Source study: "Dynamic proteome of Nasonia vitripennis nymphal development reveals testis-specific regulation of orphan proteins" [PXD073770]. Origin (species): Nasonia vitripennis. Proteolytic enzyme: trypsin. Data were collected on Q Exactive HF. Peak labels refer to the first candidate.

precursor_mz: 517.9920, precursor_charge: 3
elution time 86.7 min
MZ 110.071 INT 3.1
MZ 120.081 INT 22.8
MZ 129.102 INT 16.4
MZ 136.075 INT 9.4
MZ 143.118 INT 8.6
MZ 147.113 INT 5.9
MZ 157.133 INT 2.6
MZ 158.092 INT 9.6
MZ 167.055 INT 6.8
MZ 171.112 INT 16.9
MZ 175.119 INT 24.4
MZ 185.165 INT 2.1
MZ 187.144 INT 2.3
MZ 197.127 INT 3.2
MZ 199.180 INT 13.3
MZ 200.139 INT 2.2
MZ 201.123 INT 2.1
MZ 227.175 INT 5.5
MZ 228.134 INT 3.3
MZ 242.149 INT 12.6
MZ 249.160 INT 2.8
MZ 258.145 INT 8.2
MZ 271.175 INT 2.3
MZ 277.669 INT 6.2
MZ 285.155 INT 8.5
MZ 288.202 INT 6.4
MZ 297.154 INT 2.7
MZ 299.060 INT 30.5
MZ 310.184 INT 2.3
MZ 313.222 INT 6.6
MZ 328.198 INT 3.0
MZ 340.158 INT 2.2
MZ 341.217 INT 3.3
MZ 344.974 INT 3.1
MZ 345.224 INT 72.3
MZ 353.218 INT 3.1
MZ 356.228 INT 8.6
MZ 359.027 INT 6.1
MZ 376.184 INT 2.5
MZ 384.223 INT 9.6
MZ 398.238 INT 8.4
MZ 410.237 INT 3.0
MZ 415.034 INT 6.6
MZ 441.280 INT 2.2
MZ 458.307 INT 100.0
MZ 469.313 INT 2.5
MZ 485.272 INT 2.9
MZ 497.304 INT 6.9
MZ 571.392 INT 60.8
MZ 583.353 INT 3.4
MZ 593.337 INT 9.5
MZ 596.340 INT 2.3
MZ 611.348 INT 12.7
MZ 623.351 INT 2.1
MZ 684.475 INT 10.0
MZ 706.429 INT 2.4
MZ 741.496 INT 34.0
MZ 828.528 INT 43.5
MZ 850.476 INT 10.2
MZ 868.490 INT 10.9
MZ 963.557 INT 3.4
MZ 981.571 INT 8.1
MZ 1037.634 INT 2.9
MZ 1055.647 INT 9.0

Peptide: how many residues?
Its length is 17 residues.

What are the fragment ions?
y1 (175.12); y2 (288.20); y3 (345.22); y4 (458.31); y5 (571.39); y6 (684.48); y7 (741.50); y8 (828.53); y11 (1055.65); b2 (171.11); b3 (242.15); b4 (341.22); b5 (398.24); b6 (497.30); b8 (611.35); b11 (868.49); b12 (981.57); y1-NH3 (158.09); y2-NH3 (271.18); y3-NH3 (328.20); y4-NH3 (441.28); y11-H2O (1037.63); b8-H2O (593.34); b9-H2O (706.43); b11-H2O (850.48); b12-H2O (963.56); a2 (143.12); a4 (313.22); a6 (469.31); a8 (583.35); internal LI-CO (199.18); internal LS (201.12); internal LI (227.18); internal GAV (228.13); internal GLS (258.15); internal GAVG (285.16)

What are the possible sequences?
IGAVGVGGLSGLILGLR - 99%

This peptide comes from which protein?
MICOS complex subunit (A0A7M7Q1Z7), residues 164 to 180; the same sequence is also encoded elsewhere (other genes: 7).